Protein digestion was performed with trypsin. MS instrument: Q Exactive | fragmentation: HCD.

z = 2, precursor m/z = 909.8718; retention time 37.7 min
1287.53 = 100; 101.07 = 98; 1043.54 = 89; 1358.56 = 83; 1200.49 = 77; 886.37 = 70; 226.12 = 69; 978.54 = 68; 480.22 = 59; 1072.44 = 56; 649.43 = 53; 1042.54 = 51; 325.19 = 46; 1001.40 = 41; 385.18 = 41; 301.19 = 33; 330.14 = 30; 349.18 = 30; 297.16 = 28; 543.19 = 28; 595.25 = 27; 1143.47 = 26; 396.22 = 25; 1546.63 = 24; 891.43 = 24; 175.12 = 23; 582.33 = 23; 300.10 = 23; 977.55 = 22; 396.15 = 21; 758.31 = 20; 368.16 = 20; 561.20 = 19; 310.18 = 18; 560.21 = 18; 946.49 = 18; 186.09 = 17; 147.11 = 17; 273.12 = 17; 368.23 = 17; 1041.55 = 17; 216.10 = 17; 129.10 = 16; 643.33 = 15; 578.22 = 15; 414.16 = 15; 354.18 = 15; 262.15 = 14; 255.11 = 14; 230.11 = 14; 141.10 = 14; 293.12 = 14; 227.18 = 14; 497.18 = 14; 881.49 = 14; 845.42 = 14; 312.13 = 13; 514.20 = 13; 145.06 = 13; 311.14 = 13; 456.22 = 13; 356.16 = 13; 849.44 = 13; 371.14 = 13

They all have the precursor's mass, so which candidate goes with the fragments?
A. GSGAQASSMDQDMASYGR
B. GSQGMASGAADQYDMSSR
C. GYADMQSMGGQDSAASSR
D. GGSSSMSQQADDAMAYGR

B.

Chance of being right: 99%
Annotation: y12 at 1287.53, immonium Q at 101.07, y13 at 1358.56, y11 at 1200.49, y7 at 886.37, y4 at 480.22, y9 at 1072.44, y8 at 1001.40, b4 at 330.14, y3 at 349.18, y5 at 595.25, y10 at 1143.47, y15 at 1546.63, y1 at 175.12, y6 at 758.31, internal QG at 186.09, b3 at 273.12, internal SQ at 216.10, y5-NH3 at 578.22, y2 at 262.15, b3-H2O at 255.11, b4-H2O at 312.13, b6-H2O at 514.20, b2 at 145.06